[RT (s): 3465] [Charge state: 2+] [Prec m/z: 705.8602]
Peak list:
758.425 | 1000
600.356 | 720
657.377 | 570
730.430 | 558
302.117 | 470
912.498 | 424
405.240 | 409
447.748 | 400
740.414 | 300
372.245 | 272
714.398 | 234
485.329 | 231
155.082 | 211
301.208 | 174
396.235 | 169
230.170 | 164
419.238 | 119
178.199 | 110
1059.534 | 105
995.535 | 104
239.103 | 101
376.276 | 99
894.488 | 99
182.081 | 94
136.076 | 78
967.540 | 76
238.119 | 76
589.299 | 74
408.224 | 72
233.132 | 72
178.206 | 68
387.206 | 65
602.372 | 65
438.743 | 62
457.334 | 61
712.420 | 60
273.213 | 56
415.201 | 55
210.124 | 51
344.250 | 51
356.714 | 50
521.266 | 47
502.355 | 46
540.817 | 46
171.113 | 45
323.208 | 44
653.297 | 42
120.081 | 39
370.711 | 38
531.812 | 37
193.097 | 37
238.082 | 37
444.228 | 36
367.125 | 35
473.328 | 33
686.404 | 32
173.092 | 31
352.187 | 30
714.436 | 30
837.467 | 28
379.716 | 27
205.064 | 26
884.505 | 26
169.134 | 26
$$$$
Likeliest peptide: (+229.16)-AALDGTPGM(+15.99)IGY (prob. 99%)
Mods: a TMT 6/10/11-plex tag on the N-terminus and oxidation on M9; Calculated mass: 1409.7064 Da; Error: -0.4 ppm; Explained intensity: 68%; Bonds covered: 10 of 11; Source protein: Dihydropteridine reductase (Qdpr, Q8BVI4); Residues: 136-147; Species: Mus musculus; Precursor neutral mass: 1409.706 Da; Peptide ends: one end was not made by the enzyme; Order taken from the database: P7-G8
Assigned peaks: b6 758.425 | b4 600.356 | b5 657.377 | a6 730.430 | int. PGM(+15.99) 302.117 | b8 912.498 | b6-H2O 740.414 | b2 372.245 | b3 485.329 | int. PG 155.082 | b1 301.208 | tag ion 230.170 | b9 1059.534 | b9-CH4SO 995.535 | y2 239.103 | b8-H2O 894.488 | y1 182.081 | immonium Y 136.076 | y6-CH4SO 589.299 | a3 457.334 | a1 273.213 | int. PGM(+15.99)I 415.201 | a2 344.250 | int. IG 171.113 | y6 653.297 | y3 352.187 | b7-H2O 837.467 | int. GM(+15.99) 205.064 | a8 884.505

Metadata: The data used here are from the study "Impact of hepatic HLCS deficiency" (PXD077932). Sample: Mus musculus. Experimental condition: run type: fraction series; material: liver; genotype: Hlcs floxed; time: 24 h fasted; tmt mix: eGFP-injected control and iCre-injected Hlcs liver knockout; fraction: 16. Protease used: trypsin. Fragmentation: HCD; instrument: Orbitrap Fusion Lumos.